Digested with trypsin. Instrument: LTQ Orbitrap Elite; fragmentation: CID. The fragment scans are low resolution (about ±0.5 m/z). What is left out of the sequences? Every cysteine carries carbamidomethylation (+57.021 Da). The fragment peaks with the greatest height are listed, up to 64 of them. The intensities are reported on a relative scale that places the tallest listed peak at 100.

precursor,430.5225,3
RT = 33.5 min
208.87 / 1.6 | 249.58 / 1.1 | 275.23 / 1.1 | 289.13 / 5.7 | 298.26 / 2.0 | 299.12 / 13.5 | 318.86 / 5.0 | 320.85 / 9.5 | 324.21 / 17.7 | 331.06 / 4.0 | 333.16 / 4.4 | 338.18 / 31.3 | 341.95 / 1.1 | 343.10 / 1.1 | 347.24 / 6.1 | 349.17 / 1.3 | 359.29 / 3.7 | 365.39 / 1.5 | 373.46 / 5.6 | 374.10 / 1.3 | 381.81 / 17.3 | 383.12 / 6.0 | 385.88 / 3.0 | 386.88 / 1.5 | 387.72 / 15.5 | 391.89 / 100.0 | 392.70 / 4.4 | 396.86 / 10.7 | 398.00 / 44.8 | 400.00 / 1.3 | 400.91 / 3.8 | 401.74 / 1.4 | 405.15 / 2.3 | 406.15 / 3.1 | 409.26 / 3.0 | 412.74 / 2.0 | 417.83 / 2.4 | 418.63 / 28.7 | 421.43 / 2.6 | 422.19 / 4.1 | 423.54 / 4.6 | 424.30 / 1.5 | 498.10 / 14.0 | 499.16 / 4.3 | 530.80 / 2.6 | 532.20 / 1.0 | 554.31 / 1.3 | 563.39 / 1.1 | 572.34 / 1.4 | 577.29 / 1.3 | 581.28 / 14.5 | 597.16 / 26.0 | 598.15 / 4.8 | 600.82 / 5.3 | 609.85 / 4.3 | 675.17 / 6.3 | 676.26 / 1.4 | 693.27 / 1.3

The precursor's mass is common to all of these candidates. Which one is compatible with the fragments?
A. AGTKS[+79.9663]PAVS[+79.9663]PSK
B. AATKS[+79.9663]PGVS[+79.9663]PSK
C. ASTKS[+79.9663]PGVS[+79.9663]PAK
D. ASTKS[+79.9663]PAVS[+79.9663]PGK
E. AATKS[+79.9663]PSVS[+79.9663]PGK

Answer: A

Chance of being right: 0.85
Alternatives: AGTKS[+79.9663]PAVSPS[+79.9663]K (confidence 0.10)
Fragment ions (top candidate):
- b7-98(2+), 298.26
- y5(2+), 299.12
- y3, 331.06
- b7-18(2+), 338.18
- b7(2+), 347.24
- b8-18(2+), 387.72
- b8(2+), 396.86
- precursor-98(3+), 398.00
- y8-98(2+), 417.83
- y4, 498.10
- y9(2+), 530.80
- y10(2+), 581.28
- y5, 597.16
- y5+i, 598.15
- y11(2+), 609.85